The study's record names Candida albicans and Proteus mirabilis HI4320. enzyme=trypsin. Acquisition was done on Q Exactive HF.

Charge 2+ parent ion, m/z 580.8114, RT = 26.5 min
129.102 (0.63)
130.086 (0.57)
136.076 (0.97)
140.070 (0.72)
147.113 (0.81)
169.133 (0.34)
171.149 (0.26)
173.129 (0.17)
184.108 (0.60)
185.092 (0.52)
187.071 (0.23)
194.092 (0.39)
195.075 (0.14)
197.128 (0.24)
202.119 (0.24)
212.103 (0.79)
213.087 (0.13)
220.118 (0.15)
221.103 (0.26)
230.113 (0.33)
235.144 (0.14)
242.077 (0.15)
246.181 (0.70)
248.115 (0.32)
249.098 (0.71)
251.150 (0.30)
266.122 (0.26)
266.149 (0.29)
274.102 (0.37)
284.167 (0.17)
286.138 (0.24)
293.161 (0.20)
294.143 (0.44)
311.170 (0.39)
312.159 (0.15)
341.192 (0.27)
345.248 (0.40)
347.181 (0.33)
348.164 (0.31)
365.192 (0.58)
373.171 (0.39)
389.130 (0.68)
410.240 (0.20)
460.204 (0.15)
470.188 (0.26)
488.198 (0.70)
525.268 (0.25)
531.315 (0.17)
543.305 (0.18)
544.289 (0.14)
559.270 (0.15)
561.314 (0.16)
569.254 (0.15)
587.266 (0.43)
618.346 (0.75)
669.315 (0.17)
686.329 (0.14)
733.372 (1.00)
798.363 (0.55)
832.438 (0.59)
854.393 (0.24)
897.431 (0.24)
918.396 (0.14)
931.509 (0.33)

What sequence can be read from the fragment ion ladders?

From precursor m/z 580.8114 and charge 2+, the neutral mass comes to 1159.608 Da.

y series read C-terminus first; origin at water plus a proton (19.018):
y1 147.113: +128.095 = K
y2 246.181: +99.068 = V
y3 345.248: +99.067 = V
y(n) 531.315: +186.067 = tentatively W, or A + D, or E + G, order unknown
y(n) 618.346: +87.031 = S
y(n) 733.372: +115.026 = D
y(n) 832.438: +99.066 = V
y(n) 931.509: +99.071 = V
Going from the last y ion to the whole peptide (MH+): 229.11 = tentatively Q + T, order unknown

These singly charged ions give only part of the sequence: [229.11]VVDS[186.067]VVK.

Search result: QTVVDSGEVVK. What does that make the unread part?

The gap of 229.11 is QT, calculated 229.106.
The gap of 186.067 is GE, calculated 186.064.
Peptide mass: 1159.608 Da (calculated).

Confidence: 99%
Ions assigned: 147.113 y1, 246.181 y2, 345.248 y3, 531.315 y5, 618.346 y6, 733.372 y7, 832.438 y8, 931.509 y9, 230.113 b2, 129.102 y1-H2O, 130.086 y1-NH3, 212.103 b2-H2O, 213.087 b2-NH3, 311.170 b3-H2O, 410.240 b4-H2O, 525.268 b5-H2O, 669.315 b7-H2O, 798.363 b8-H2O, 897.431 b9-H2O, 202.119 a2, 274.102 internal SGE, 286.138 internal GEV, 373.171 internal SGEV, 389.130 internal DSGE
Apparently also in the isolation window: QHVPVYVSDEM(ox)VGHK, 3+, precursor 580.95. Ions: 266.122 b2, 341.192 y3, 365.192 b3, 561.314 b5, 918.396 y8